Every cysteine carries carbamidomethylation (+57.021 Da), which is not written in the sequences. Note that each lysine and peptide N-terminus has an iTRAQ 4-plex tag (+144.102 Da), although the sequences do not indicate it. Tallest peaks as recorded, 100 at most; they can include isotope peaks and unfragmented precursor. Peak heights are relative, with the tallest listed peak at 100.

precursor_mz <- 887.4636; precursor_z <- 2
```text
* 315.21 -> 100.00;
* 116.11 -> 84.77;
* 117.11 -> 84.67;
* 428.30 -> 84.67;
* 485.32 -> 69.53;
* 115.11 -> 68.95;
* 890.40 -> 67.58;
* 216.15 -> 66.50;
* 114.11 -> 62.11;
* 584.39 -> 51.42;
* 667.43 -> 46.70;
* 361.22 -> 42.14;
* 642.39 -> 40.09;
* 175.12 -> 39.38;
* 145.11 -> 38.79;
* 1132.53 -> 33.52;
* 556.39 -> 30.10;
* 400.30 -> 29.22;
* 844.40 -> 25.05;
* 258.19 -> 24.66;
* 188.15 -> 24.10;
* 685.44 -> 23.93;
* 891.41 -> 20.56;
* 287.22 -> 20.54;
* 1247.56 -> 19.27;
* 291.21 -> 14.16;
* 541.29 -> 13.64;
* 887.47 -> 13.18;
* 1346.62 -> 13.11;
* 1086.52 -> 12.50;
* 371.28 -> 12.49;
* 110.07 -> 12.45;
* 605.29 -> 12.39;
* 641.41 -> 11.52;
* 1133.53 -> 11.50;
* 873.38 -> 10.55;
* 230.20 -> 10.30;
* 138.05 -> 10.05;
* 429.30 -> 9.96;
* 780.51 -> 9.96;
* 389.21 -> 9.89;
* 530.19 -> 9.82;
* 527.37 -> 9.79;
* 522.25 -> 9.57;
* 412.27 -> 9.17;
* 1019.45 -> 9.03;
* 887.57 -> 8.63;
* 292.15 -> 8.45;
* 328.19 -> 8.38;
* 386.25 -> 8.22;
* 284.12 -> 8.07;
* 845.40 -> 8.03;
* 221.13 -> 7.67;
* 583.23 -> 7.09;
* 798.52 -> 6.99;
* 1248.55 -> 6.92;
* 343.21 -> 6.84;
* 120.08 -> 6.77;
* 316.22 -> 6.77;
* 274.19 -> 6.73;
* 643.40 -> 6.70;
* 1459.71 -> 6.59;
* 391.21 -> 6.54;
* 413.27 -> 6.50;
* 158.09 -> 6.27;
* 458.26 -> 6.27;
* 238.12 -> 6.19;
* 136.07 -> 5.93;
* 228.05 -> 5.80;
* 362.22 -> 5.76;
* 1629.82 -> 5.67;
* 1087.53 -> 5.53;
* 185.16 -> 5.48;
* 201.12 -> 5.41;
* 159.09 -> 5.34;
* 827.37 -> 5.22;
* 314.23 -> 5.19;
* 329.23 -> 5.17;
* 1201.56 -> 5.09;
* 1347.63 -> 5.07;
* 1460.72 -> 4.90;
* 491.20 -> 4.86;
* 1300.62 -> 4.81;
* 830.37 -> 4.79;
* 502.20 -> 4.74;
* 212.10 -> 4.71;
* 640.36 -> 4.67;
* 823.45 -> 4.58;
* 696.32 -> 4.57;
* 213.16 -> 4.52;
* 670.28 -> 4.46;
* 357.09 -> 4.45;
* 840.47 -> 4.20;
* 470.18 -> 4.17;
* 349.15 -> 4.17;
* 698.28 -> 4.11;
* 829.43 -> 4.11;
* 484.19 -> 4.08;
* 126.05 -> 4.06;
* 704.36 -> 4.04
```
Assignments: 114.11 (reporter ion); 115.11 (reporter ion); 116.11 (reporter ion); 117.11 (reporter ion); 145.11 (intact tag); 158.09 (y1-NH3); 175.12 (y1); 185.16 (VL-CO internal); 188.15 (a1); 213.16 (VL internal); 216.15 (b1); 274.19 (y2); 284.12 (EPG internal); 287.22 (a2); 315.21 (b2); 316.22 (b2 iso1); 328.19 (LVD internal); 343.21 (y3-H2O); 361.22 (y3); 362.22 (y3 iso1); 400.30 (a3); 428.30 (b3); 429.30 (b3 iso1); 527.37 (b4); 530.19 (PGT[Formyl]MD internal); 642.39 (b5); 643.40 (b5 iso1); 873.38 (y8-NH3); 890.40 (y8); 891.41 (y8 iso1); 1019.45 (y9); 1132.53 (y10); 1133.53 (y10 iso1); 1247.56 (y11); 1248.55 (y11 iso1); 1346.62 (y12); 1347.63 (y12 iso1); 1459.71 (y13); 1460.72 (y13 iso1)
Sequence: AVLVDLEPGT[Formyl]MDSVR [favoured]; or AVLVDLEPGTMDS[Formyl]VR [outside chance]

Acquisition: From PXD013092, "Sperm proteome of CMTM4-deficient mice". The sample was taken from Mus musculus. Sample details: material: sperm; itraq mix: Cmtm4 knockout and wild type. Enzyme: trypsin. MS/MS acquired on Q Exactive.